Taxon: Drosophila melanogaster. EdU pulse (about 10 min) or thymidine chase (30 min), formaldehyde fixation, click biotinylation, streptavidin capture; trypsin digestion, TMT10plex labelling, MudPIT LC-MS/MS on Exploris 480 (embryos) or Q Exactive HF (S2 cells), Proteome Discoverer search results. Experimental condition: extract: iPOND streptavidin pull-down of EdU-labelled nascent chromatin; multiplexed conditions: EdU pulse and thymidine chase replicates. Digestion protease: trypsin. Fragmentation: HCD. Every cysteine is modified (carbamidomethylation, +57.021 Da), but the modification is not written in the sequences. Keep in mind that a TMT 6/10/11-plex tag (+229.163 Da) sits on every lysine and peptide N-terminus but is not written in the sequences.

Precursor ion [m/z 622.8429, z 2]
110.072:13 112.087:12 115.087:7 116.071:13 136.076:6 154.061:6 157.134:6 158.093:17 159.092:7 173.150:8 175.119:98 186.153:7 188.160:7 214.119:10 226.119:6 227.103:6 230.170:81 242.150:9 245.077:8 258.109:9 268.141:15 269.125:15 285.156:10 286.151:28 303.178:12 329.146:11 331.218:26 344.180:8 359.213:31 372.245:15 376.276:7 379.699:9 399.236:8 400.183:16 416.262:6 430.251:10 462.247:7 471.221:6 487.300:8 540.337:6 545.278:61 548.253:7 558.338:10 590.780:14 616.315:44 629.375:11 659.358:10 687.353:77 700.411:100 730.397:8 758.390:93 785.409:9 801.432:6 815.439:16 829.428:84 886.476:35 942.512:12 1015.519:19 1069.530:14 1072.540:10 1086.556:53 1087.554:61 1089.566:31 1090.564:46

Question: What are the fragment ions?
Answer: 112.087 (imm R-NH3), 158.093 (y_1-NH3), 175.119 (y_1), 214.119 (int(AAA)), 230.170 (whole tag), 242.150 (int(IQ)), 258.109 (int(ADA)), 285.156 (int(AAAA)), 286.151 (y_2-NH3), 303.178 (y_2), 329.146 (int(ADAA)), 331.218 (a_1), 359.213 (b_1), 399.236 (y_3-NH3), 416.262 (y_3), 430.251 (b_2), 487.300 (y_4), 545.278 (b_3), 558.338 (y_5), 616.315 (b_4), 629.375 (y_6), 659.358 (a_5), 687.353 (b_5), 700.411 (y_7), 730.397 (a_6), 758.390 (b_6), 801.432 (a_7), 815.439 (y_8), 829.428 (b_7), 886.476 (y_9), 942.512 (b_8)

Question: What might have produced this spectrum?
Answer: EADAAAAIQR
Conf.: high, 99%
Close rivals: none close

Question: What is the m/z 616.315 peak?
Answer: Peak m/z 616.315 -> b_4: the first 4 residues (EADA), charge 1+.

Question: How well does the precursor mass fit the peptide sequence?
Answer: Theory gives m/z 622.8435; the error is then -0.9 ppm.

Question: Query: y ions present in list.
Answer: y1, y2, y3, y4, y5, y6, y7, y8 and y9.